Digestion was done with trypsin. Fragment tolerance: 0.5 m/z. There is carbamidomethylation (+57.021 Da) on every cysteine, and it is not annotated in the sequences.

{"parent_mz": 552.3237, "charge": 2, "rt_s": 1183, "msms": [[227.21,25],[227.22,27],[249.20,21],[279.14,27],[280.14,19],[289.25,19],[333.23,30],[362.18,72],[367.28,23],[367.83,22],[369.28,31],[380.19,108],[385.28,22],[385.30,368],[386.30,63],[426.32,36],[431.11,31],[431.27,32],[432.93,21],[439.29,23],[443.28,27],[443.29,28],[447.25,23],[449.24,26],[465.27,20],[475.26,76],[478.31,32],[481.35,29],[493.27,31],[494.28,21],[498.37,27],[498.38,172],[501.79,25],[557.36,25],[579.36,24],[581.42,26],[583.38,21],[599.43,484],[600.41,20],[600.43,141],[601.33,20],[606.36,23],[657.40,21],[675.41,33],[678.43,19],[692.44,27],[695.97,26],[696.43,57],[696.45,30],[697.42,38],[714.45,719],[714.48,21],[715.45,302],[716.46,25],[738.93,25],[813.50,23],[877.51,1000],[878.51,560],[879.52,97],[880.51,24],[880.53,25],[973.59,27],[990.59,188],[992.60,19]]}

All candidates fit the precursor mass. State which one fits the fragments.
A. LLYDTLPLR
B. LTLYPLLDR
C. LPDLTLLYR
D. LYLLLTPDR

A fits best. The number of matched b and y ions is 10 for A, 1 for B, 4 for C and 3 for D.

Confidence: near certain, 99%
Identified fragments:
- y7, 877.51
- y6, 714.45
- y7 isotope, 878.51
- y5, 599.43
- y3, 385.30
- y8, 990.59
- y4, 498.38
- a3, 362.18
- y3 isotope, 386.30
- y6-H2O, 696.43
- y4-NH3, 481.35
- b2, 227.22
- y8-NH3, 973.59
- y5-H2O, 581.42
- y3-H2O, 367.28
- b5, 606.36
- y7++, 439.29
- y5 isotope, 600.41